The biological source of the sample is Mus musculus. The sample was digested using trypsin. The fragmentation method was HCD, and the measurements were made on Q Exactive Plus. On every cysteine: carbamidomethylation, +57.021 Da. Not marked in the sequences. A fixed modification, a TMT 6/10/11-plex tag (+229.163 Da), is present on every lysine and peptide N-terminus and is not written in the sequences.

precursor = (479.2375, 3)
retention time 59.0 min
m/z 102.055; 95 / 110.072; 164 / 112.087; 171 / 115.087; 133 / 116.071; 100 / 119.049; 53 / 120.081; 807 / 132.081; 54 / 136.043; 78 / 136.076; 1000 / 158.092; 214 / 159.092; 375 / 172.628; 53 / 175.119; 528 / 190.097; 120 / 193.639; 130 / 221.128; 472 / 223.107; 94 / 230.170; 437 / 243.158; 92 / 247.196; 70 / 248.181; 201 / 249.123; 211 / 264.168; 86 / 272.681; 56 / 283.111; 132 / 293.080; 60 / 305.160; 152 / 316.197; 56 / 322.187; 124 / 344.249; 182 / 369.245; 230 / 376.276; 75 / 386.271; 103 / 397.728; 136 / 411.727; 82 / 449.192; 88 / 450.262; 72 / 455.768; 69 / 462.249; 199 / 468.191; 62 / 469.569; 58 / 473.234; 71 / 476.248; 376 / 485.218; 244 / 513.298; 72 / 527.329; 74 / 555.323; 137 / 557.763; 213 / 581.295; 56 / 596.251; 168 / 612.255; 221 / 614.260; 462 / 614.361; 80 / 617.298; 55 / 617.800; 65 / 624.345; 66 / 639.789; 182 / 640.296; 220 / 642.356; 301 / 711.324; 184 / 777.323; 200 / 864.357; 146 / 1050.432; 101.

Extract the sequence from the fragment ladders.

Precursor neutral mass is 1434.691 Da (m/z 479.2375, charge state 3+).

Start at 19.018 (water plus a proton) and follow the y series from the C-terminus:
y1 175.119: +156.101 = R
y2 322.187: +147.068 = F
y3 485.218: +163.031 = M(+31.99)
y4 614.260: +129.042 = E
y5 777.323: +163.063 = Y
y6 864.357: +87.034 = S
y7 1050.432: +186.075 = W
Step from the last y ion to MH+: 385.27 = R with the terminal +229.16

Matched to RWSYEM(diox)FR, 1434.692 Da calc.

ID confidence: high, 90%
Interpreted peaks:
- 136.076: imm(Y)
- 120.081: imm(F)
- 175.119: y1
- 614.260: y4
- 230.170: cleaved tag
- 476.248: b5^2
- 159.092: imm(W)
- 642.356: b3-17
- 485.218: y3
- 158.092: y1-17
- 557.763: b6^2
- 777.323: y5
- 112.087: imm(R-17)
- 596.251: y4-18
- 305.160: y2-17
- 864.357: y6
- 555.323: b2-17
- 193.639: b1^2
- 322.187: y2
- 386.271: b1
- 1050.432: y7
- 102.055: imm(E)
- 411.727: b4^2
- 473.234: precursor-18^3
- 468.191: y3-17
- 293.080: int EM(diox)